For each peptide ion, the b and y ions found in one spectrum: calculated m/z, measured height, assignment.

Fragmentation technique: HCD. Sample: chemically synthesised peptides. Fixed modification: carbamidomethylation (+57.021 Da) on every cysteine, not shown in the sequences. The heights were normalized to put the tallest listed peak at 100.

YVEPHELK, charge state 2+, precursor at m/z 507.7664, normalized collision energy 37
mz 147.113 abund 100 (y1)
mz 260.197 abund 24 (y2)
mz 263.139 abund 28 (b2)
mz 526.298 abund 17 (y4)
mz 623.351 abund 35 (y5)
mz 752.394 abund 22 (y6)

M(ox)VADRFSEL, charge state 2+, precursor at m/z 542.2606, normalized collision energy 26
mz 132.102 abund 22 (y1)
mz 247.111 abund 25 (b2)
mz 261.145 abund 4 (y2)
mz 318.148 abund 9 (b3)
mz 412.192 abund 8 (b7(2+))
mz 476.713 abund 17 (b8(2+))
mz 589.276 abund 2 (b5)
mz 736.345 abund 5 (b6)
mz 766.373 abund 21 (y6)
mz 823.377 abund 14 (b7)
mz 837.410 abund 100 (y7)
mz 936.479 abund 11 (y8)
mz 952.419 abund 23 (b8)

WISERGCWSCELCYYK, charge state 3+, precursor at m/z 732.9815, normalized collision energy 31
mz 147.113 abund 48 (y1)
mz 300.171 abund 8 (b2)
mz 310.176 abund 31 (y2)
mz 438.202 abund 6 (y6(2+))
mz 473.239 abund 24 (y3)
mz 633.270 abund 27 (y4)
mz 746.354 abund 19 (y5)
mz 875.397 abund 11 (y6)
mz 889.398 abund 11 (b7)
mz 905.871 abund 8 (y13(2+))
mz 949.387 abund 100 (y14(2+))
mz 1005.929 abund 43 (y15(2+))
mz 1025.916 abund 4 (b15(2+))
mz 1035.427 abund 16 (y7)
mz 1122.459 abund 13 (y8)

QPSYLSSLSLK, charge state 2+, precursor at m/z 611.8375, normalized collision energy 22
mz 147.113 abund 10 (y1)
mz 260.197 abund 7 (y2)
mz 347.229 abund 32 (y3)
mz 455.766 abund 2 (y8(2+))
mz 460.313 abund 7 (y4)
mz 499.282 abund 15 (y9(2+))
mz 547.345 abund 23 (y5)
mz 547.808 abund 7 (y10(2+))
mz 634.377 abund 100 (y6)
mz 747.461 abund 63 (y7)
mz 876.446 abund 6 (b8)
mz 910.524 abund 7 (y8)
mz 997.556 abund 19 (y9)
mz 1094.609 abund 1 (y10)

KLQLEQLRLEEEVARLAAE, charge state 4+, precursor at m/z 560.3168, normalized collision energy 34
mz 148.060 abund 100 (y1)
mz 219.098 abund 30 (y2)
mz 242.186 abund 8 (b2)
mz 290.135 abund 1 (y3)
mz 306.689 abund 1 (b5(2+))
mz 365.216 abund 2 (y7(2+))
mz 370.245 abund 7 (b3)
mz 403.219 abund 1 (y4)
mz 483.329 abund 7 (b4)
mz 505.311 abund 4 (b8(2+))
mz 559.320 abund 8 (y5)
mz 560.649 abund 1 (b14(3+))
mz 561.853 abund 2 (b9(2+))
mz 612.683 abund 20 (b15(3+))
mz 626.375 abund 17 (b10(2+))
mz 630.357 abund 42 (y6)
mz 650.377 abund 17 (b16(3+))
mz 674.057 abund 73 (b17(3+))
mz 690.896 abund 31 (b11(2+))
mz 697.736 abund 62 (b18(3+))
mz 729.425 abund 12 (y7)
mz 740.430 abund 3 (b6)
mz 749.915 abund 1 (y13(2+))
mz 755.417 abund 44 (b12(2+))
mz 804.951 abund 7 (b13(2+))
mz 813.944 abund 1 (y14(2+))
mz 840.470 abund 2 (b14(2+))
mz 858.468 abund 2 (y8)
mz 878.465 abund 1 (y15(2+))
mz 1010.581 abund 2 (b17(2+))

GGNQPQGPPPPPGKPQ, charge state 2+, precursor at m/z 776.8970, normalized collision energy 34
mz 115.050 abund 9 (b2)
mz 147.076 abund 11 (y1)
mz 229.093 abund 31 (b3)
mz 244.129 abund 100 (y2)
mz 357.152 abund 22 (b4)
mz 372.224 abund 6 (y3)
mz 409.232 abund 7 (y8(2+))
mz 429.246 abund 3 (y4)
mz 454.204 abund 7 (b5)
mz 457.758 abund 16 (y9(2+))
mz 486.269 abund 2 (y10(2+))
mz 526.298 abund 22 (y5)
mz 550.298 abund 1 (y11(2+))
mz 582.263 abund 5 (b6)
mz 598.825 abund 32 (y12(2+))
mz 623.351 abund 55 (y6)
mz 639.284 abund 10 (b7)
mz 662.854 abund 1 (y13(2+))
mz 720.404 abund 65 (y7)
mz 736.337 abund 4 (b8)
mz 817.457 abund 50 (y8)
mz 833.390 abund 4 (b9)
mz 914.509 abund 27 (y9)
mz 930.443 abund 3 (b10)
mz 971.531 abund 30 (y10)
mz 1027.496 abund 2 (b11)
mz 1099.589 abund 3 (y11)
mz 1124.548 abund 1 (b12)
mz 1181.570 abund 1 (b13)
mz 1196.642 abund 34 (y12)
mz 1309.665 abund 2 (b14)

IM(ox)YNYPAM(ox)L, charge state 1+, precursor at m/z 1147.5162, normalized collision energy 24
mz 261.127 abund 2 (b2)
mz 279.137 abund 3 (y2)
mz 350.174 abund 1 (y3)
mz 424.190 abund 2 (b3)
mz 447.227 abund 100 (y4)
mz 538.233 abund 9 (b4)
mz 610.291 abund 21 (y5)
mz 701.296 abund 38 (b5)
mz 724.333 abund 7 (y6)
mz 798.349 abund 3 (b6)
mz 869.386 abund 6 (b7)
mz 887.397 abund 13 (y7)
mz 1016.422 abund 13 (b8)
mz 1034.432 abund 2 (y8)

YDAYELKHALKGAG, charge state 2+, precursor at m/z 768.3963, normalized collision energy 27
mz 204.098 abund 4 (y3)
mz 279.098 abund 49 (b2)
mz 332.193 abund 61 (y4)
mz 350.135 abund 55 (b3)
mz 445.277 abund 16 (y5)
mz 447.780 abund 4 (y9(2+))
mz 512.301 abund 5 (y10(2+))
mz 513.198 abund 9 (b4)
mz 516.314 abund 18 (y6)
mz 546.261 abund 8 (b9(2+))
mz 593.833 abund 21 (y11(2+))
mz 602.803 abund 10 (b10(2+))
mz 629.351 abund 89 (y12(2+))
mz 642.241 abund 19 (b5)
mz 653.373 abund 43 (y7)
mz 666.851 abund 100 (b11(2+))
mz 686.865 abund 26 (y13(2+))
mz 695.362 abund 41 (b12(2+))
mz 730.880 abund 76 (b13(2+))
mz 755.325 abund 9 (b6)
mz 781.468 abund 33 (y8)
mz 883.420 abund 5 (b7)
mz 894.552 abund 25 (y9)
mz 1020.479 abund 4 (b8)
mz 1023.595 abund 24 (y10)
mz 1091.516 abund 23 (b9)
mz 1186.658 abund 15 (y11)
mz 1204.600 abund 47 (b10)
mz 1257.695 abund 7 (y12)
mz 1332.695 abund 4 (b11)

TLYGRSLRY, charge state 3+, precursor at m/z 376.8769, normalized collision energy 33
mz 182.081 abund 8 (y1)
mz 215.139 abund 4 (b2)
mz 338.182 abund 2 (y2)
mz 376.214 abund 100 (y6(2+))
mz 451.266 abund 2 (y3)
mz 457.746 abund 74 (y7(2+))
mz 514.288 abund 25 (y8(2+))
mz 538.298 abund 9 (y4)

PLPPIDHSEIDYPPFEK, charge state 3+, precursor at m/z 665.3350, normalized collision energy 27
mz 147.113 abund 3 (y1)
mz 211.144 abund 22 (b2)
mz 308.197 abund 1 (b3)
mz 309.168 abund 1 (y5(2+))
mz 423.224 abund 4 (y3)
mz 520.277 abund 3 (y4)
mz 607.806 abund 2 (b11(2+))
mz 617.329 abund 15 (y5)
mz 681.322 abund 1 (y11(2+))
mz 780.393 abund 13 (y6)
mz 843.904 abund 14 (y14(2+))
mz 857.452 abund 2 (b8)
mz 892.430 abund 100 (y15(2+))
mz 895.420 abund 8 (y7)
mz 948.973 abund 3 (y16(2+))
mz 1008.504 abund 3 (y8)

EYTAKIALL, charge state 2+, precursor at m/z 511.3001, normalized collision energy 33
mz 132.102 abund 100 (y1)
mz 245.186 abund 50 (y2)
mz 293.113 abund 16 (b2)
mz 557.402 abund 28 (y5)
mz 628.439 abund 37 (y6)
mz 706.377 abund 8 (b6)
mz 729.487 abund 43 (y7)
mz 777.414 abund 20 (b7)